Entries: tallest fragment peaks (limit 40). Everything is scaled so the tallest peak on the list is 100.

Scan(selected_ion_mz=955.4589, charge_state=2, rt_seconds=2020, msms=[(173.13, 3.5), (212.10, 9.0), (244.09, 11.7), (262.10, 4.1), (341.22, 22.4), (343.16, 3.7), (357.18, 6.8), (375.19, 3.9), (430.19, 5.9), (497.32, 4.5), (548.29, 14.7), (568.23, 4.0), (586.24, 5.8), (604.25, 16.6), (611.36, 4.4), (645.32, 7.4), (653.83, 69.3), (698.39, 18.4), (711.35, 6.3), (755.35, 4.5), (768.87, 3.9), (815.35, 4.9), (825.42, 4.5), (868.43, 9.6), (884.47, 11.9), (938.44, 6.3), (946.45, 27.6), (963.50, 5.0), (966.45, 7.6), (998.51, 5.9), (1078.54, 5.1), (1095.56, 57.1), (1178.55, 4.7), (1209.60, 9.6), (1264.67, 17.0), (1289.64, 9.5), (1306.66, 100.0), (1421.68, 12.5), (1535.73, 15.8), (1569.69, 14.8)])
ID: SSSLNDPNPNWSNRPPK, confident, 99%
Modified residues: none
Elemental formula: C81H124N26O28
Explained intensity: 90%
Backbone bonds with an ion: 13 of 16
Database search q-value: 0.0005
Peptide ends: one end was not made by the enzyme
Residues the ladder does not order: P15-K17
Peak identities:
212.10  int PN
244.09  b3-18
262.10  b3
341.22  y3
343.16  int LND
357.18  b4-18
375.19  b4
430.19  int SLND
497.32  y4
548.29  y9^2+
586.24  b6-18
604.25  b6
611.36  y5
645.32  y11-17^2+
653.83  y11^2+
698.39  y6
711.35  y12^2+
755.35  int PNWSNR
815.35  b8
868.43  y15^2+
884.47  y7
946.45  precursor-18^2+
998.51  y8
1078.54  y9-17
1095.56  y9
1209.60  y10
1289.64  y11-17
1306.66  y11
1421.68  y12
1535.73  y13
1569.69  b14

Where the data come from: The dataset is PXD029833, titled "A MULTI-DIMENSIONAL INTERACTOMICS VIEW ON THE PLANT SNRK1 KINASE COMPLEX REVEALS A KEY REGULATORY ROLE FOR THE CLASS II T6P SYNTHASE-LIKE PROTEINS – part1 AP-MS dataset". The sample material stems from Arabidopsis thaliana. The protease used was trypsin.